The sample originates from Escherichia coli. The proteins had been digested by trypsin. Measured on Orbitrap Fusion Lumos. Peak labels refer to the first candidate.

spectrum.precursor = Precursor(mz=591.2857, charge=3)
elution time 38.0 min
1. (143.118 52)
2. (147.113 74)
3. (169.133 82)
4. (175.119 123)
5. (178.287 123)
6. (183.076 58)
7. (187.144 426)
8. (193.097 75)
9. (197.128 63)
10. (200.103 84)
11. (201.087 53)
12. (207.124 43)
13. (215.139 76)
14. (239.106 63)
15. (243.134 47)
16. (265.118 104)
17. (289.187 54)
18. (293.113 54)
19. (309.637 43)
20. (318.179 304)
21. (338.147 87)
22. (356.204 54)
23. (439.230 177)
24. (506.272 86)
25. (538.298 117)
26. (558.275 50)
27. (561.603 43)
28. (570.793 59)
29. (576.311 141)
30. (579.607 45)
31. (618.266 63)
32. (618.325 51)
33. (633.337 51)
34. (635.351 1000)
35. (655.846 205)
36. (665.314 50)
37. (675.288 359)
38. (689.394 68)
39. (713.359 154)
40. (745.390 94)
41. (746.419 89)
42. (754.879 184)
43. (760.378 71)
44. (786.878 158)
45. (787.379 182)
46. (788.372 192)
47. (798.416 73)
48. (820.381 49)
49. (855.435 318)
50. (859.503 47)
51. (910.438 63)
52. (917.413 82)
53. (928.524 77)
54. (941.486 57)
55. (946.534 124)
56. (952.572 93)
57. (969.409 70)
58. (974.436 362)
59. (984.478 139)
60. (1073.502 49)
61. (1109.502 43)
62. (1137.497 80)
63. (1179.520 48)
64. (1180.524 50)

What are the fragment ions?
y(1) +R (175.119) | y(3) +YT (439.230) | y(4) +V (538.298) | y(5) +P (635.351) | y(5)++ (318.179) | y(6) +Y (798.416) | y(7) +G (855.435) | y(8) +E (984.478) | b(3) +RAQ (356.204) | b(5) +M[+15.9949]D (618.266) | b(5)++ (309.637) | b(6) +G (675.288) | b(6)++ (338.147) | b(7) +L (788.372) | b(8) +E (917.413) | b(9) +G (974.436) | b(10) +Y (1137.497) | y(5)-NH3 (618.325) | b(9)-CH4SO (910.438) | b(10)-CH4SO (1073.502) | a(7) (760.378) | a(10) (1109.502) | int(PV-CO) (169.133) | int(PV) (197.128) | int(AQ) (200.103) | int(LE-CO) (215.139) | int(LE) (243.134) | int(YT) (265.118)

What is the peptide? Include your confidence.
1. RAQM[+15.9949]DGLEGYPVYTR (confident)

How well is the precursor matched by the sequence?
m/z calculated: 591.2859. Resulting error: -0.4 ppm.